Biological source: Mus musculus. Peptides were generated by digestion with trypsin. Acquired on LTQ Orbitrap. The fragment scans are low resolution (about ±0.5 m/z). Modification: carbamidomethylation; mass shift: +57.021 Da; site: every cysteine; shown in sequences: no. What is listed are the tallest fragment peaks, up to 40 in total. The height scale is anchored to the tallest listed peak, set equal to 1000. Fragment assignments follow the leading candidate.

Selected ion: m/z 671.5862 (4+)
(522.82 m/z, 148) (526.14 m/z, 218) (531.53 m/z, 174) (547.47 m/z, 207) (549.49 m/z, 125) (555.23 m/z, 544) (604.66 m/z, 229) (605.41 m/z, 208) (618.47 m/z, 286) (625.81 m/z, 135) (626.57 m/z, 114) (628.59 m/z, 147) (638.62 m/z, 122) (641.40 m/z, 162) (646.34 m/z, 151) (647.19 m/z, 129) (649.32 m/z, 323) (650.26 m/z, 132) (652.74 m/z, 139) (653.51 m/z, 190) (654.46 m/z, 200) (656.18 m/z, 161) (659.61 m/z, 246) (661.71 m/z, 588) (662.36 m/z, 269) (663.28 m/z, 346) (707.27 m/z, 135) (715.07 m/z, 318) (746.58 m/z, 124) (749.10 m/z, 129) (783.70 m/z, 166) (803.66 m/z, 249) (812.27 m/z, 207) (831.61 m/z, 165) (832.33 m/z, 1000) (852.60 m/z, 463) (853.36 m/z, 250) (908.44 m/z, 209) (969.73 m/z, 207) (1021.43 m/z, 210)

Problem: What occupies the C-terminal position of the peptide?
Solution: R, that is, arginine.

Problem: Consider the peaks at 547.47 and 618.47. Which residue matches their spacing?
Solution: Between the peaks lies a gap of 71.00, matching alanine (A), for which the residue mass is 71.04.

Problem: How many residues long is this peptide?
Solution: Residue count: 22.

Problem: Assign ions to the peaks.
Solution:
531.53: y9++
547.47: y5
555.23: y14+++
618.47: y6
628.59: b10++
646.34: y11++
662.36: b5-H2O
715.07: y12++
746.58: y7
783.70: y13++
812.27: b13++
832.33: y14++
852.60: y21+++
908.44: b7
969.73: b15++
1021.43: b8

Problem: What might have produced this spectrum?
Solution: KFFQEEVIPHHTEWEKAGEVSR (very strong)